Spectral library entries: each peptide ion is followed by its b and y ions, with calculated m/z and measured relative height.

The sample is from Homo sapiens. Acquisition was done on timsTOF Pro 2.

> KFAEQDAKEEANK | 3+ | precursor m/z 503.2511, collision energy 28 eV
332.193	566	y3
359.690	999	y6++
395.209	646	y7++
461.235	599	y4
516.751	466	y9++
524.259	486	b9++
581.273	893	y10++
590.278	506	y5
616.791	773	y11++
681.320	453	b12++
690.326	619	y12++
718.373	573	y6
719.336	679	b6
789.410	60	y7
790.373	573	b7
904.437	286	y8
1161.538	226	y10

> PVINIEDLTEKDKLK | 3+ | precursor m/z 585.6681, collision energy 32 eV
197.128	9	b2
260.197	155	y2
310.213	90	b3
316.211	91	y5++
380.732	146	y6++
388.292	160	y3
424.255	287	b4
431.256	86	y7++
487.798	454	y8++
503.319	78	y4
537.340	125	b5
545.311	192	y9++
609.832	240	y10++
631.414	250	y5
666.374	357	y11++
666.382	246	b6
684.356	108	b12++
723.396	685	y12++
748.404	71	b13++
760.456	305	y6
779.938	999	y13++
781.409	397	b7
804.946	178	b14++
829.472	398	y14++
861.504	609	y7
894.493	79	b8
974.588	127	y8
995.541	72	b9
1089.615	171	y9
1124.583	22	b10
1218.658	110	y10
1252.678	50	b11
1331.742	115	y11
1445.785	23	y12

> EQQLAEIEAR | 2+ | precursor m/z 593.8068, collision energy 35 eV
375.199	661	y3
488.283	999	y4
499.251	925	b4
617.325	852	y5
688.362	867	y6
801.446	940	y7
929.505	955	y8

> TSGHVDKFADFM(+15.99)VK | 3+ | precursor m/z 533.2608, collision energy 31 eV
383.167	878	b4
393.217	401	y3
436.717	674	b8++
437.212	802	y7++
482.236	757	b5
529.749	741	b10++
540.285	628	y4
558.773	371	y9++
597.263	477	b6
603.283	492	b11++
608.308	923	y10++
655.312	530	y5
676.801	863	b12++
725.358	855	b7
726.335	628	b13++
726.349	484	y6
748.864	999	y13++
873.417	454	y7
943.463	379	b9
1001.512	76	y8
1058.490	726	b10
1116.539	590	y9
1215.608	379	y10

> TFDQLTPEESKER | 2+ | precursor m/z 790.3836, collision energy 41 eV
249.123	78	b2
364.150	163	b3
432.257	58	y3
492.209	204	b4
519.289	125	y4
605.293	226	b5
648.331	67	y5
706.341	221	b6
777.374	98	y6
803.393	65	b7
874.427	999	y7
932.436	37	b8
975.474	377	y8
1061.479	67	b9
1088.558	154	y9
1148.511	65	b10
1216.617	93	y10
1331.644	158	y11

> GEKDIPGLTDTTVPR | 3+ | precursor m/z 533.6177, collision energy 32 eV
272.172	452	y2
315.166	458	b3
371.240	329	y3
395.209	346	y7++
405.721	391	b8++
430.193	368	b4
456.245	491	b9++
472.288	731	y4
528.788	312	y10++
543.277	441	b5
573.336	681	y5
640.330	480	b6
688.362	670	y6
697.352	999	b7
789.410	764	y7
810.436	770	b8
902.494	335	y8
911.483	285	b9
959.516	307	y9
1026.510	385	b10
1127.558	184	b11

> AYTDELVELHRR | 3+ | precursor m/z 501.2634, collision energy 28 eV
336.155	319	b3
405.241	442	y6++
461.783	528	y7++
526.304	385	y8++
583.817	999	y9++
634.341	823	y10++
710.406	323	y5
715.873	780	y11++
809.474	105	y6

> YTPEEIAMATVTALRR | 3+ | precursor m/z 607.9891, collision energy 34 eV
444.275	658	y8++
509.795	782	y9++
545.313	651	y10++
601.856	589	y11++
666.377	457	y12++
730.898	999	y13++
779.424	596	y14++
887.542	581	y8
1089.620	279	y10

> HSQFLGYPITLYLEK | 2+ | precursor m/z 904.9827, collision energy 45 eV
225.098	779	b2
353.157	428	b3
389.239	999	y3
500.225	733	b4
552.303	422	y4
613.309	350	b5
665.387	422	y5
670.331	214	b6
766.435	78	y6
833.394	480	b7
976.571	915	y8
1043.531	467	b9
1139.635	331	y9
1144.579	344	b10
1196.656	584	y10
1257.663	214	b11
1309.740	383	y11
1420.726	324	b12
1456.809	357	y12
1584.867	227	y13
1671.899	143	y14

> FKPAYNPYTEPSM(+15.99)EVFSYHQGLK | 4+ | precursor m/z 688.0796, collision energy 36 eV
445.277	660	y4
539.788	782	y9++
582.336	625	y5
607.324	530	b5
677.827	930	y11++
698.333	304	b12++
721.343	174	y12++
721.367	530	b6
745.399	191	y6
769.869	799	y13++
771.850	582	b13++
832.431	643	y7
834.390	521	y14++
884.914	625	y15++
979.500	469	y8
981.483	356	b8
1078.568	999	y9
1207.611	791	y10
1211.573	469	b10
1667.773	938	y14

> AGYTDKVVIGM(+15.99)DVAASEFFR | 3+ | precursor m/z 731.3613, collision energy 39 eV
393.177	200	b4
469.256	400	y3
508.204	366	b5
576.292	371	b11++
598.298	357	y4
623.282	480	y11++
633.805	633	b12++
636.299	281	b6
685.330	638	y5
735.367	357	b7
756.367	790	y6
827.405	999	y7
834.436	290	b8
926.473	266	y8
947.520	576	b9
950.977	485	y17++
1004.541	304	b10
1032.509	400	y18++
1041.500	233	y9
1151.577	190	b11
1188.535	224	y10
1245.557	214	y11
1266.604	243	b12
1436.709	152	b14

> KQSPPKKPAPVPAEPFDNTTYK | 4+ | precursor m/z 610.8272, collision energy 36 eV
257.161	460	b2
310.176	959	y2
344.193	826	b3
411.224	519	y3
481.793	679	b9++
493.235	639	y8++
512.271	999	y4
530.319	460	b10++
579.853	586	b11++
626.314	553	y5
641.801	586	y11++
728.420	533	b14++
741.341	513	y6
794.488	373	b7
888.410	913	y7
962.578	60	b9
985.463	166	y8
1114.505	233	y9
1185.542	466	y10
1282.595	293	y11